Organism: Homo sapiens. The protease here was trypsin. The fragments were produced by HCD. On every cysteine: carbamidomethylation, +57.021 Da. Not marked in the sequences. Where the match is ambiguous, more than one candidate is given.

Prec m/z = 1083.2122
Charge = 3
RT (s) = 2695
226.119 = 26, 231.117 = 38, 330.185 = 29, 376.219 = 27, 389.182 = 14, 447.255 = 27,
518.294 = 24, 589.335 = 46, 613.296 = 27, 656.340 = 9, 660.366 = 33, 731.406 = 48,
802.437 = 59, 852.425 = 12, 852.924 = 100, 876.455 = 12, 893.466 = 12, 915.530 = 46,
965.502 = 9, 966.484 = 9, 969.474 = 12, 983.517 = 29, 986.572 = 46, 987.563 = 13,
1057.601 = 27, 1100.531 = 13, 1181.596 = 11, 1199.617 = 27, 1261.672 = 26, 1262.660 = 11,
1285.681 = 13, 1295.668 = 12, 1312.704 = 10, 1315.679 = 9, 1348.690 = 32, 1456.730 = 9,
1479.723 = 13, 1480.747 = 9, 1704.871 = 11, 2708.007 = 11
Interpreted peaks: 376.219: y(3) +TQK | 447.255: y(4) +A | 518.294: y(5) +A | 589.335: y(6) +A | 660.366: y(7) +A | 731.406: y(8) +A | 802.437: y(9) +A | 915.530: y(10) +L | 986.572: y(11) +A | 1057.601: y(12) +A | 1261.672: y(14) +GM[Oxidation] | 1348.690: y(15) +S | 1479.723: y(16) +M | 1704.871: y(18) +PQ | 852.924: y(18)(2+) | 231.117: b(2) +MV | 330.185: b(3) +V | 656.340: b(6) +PTQ | 1100.531: b(11) | 1199.617: b(12) +V | 1312.704: b(13) +I | 1456.730: b(15) +GS | 1181.596: b(12)-H2O | 1295.668: b(13)-NH3 | 226.119: PQ internal | 613.296: PTQSAQ internal
Match: MVVPTQSAQGTVIGSSPQMSGM[Oxidation]AALAAAAAATQK
Probability correct: 0.99
Elemental formula: C135H231N39O47S3
Calculated monoisotopic mass: 3246.6047 Da
Bonds covered: 21 of 33
Protein: Host cell factor 1 (HCFC1, P51610)
Observed mass: 3246.615 Da
Order not shown by the fragments: M1-V2, P4-Q6, S7-T11, G14-S15, P17-Q18, G21-M22, T32-K34